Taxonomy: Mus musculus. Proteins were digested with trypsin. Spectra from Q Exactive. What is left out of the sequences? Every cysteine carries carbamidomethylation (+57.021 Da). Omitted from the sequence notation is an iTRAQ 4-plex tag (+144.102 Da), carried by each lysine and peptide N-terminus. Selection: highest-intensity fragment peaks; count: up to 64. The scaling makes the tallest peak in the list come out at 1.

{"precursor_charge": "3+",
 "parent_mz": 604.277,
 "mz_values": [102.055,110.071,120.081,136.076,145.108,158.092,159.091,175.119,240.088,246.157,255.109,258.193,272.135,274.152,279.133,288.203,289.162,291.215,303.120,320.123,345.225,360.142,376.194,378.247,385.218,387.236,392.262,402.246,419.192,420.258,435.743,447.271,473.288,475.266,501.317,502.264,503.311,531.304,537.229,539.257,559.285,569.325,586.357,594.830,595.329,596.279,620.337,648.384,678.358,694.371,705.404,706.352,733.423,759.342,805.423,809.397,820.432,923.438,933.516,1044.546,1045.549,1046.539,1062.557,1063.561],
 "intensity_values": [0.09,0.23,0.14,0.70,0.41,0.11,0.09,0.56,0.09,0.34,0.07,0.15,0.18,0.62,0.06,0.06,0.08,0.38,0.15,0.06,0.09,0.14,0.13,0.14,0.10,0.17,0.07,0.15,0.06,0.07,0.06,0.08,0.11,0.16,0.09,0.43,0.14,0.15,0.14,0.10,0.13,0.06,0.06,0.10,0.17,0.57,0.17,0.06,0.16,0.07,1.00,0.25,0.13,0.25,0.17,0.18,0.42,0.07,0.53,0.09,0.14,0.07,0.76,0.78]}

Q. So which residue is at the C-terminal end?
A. Arginine [R].

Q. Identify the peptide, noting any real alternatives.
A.
1. ISWYDNEYGYSNR, probability 99%

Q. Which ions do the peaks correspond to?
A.
102.055 imm. E
136.076 imm. Y
145.108 tag ion
158.092 y1-17
159.091 imm. W
175.119 y1
258.193 b1
272.135 y2-17
289.162 y2
345.225 b2
376.194 y3
503.311 a3
531.304 b3
539.257 y4
596.279 y5
694.371 b4
759.342 y6
809.397 b5
923.438 b6

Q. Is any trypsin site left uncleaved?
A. Zero missed sites.